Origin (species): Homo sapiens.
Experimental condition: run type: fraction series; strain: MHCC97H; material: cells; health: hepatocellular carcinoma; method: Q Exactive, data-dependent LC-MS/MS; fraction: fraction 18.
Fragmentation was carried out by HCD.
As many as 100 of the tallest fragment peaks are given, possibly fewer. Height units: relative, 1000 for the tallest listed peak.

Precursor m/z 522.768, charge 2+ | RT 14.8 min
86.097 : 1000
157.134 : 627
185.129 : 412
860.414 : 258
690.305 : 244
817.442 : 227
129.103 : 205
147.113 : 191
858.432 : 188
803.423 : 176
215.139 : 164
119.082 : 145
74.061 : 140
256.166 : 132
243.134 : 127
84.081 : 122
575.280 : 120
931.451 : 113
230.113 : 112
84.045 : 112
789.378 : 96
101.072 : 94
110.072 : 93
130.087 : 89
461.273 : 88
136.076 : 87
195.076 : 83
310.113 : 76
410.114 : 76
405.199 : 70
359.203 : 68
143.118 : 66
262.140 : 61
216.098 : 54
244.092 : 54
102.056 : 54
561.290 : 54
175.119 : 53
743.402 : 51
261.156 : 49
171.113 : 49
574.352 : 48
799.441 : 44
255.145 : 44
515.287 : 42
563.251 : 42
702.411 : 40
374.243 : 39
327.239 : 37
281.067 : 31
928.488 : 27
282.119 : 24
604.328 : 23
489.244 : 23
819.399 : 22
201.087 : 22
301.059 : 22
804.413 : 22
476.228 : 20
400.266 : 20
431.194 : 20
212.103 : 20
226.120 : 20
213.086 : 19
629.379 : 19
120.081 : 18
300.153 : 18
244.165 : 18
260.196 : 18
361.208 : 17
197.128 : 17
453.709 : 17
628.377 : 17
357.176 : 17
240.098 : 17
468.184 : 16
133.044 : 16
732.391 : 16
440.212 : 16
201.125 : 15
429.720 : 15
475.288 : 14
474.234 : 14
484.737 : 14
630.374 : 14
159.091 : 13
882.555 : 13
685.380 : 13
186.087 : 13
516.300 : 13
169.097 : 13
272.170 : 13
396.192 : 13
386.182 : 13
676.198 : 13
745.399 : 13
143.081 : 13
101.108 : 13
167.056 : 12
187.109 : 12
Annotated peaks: 74.061 [immonium T] | 86.097 [immonium L/I] | 143.081 [internal-AA] | 143.118 [internal-AV-CO] | 157.134 [a2] | 171.113 [internal-AV] | 175.119 [y1] | 185.129 [b2] | 255.145 [y2-NH3] | 256.166 [b3] | 272.170 [y2] | 357.176 [internal-AAVD] | 359.203 [y3] | 386.182 [y7-H2O^2+] | 474.234 [y4] | 575.280 [y5] | 690.305 [y6] | 789.378 [y7] | 860.414 [y8] | 931.451 [y9]
Peptide call: IAAVDTDSPR (confidence 99%)
Modified residues: none; Elemental formula: C43H73N13O17; Theoretical neutral mass: 1043.5247 Da; Matched intensity: 47%; Cleavages seen: 9 of 9; Observed mass: 1043.521 Da; Order not fixed by the main ion series: none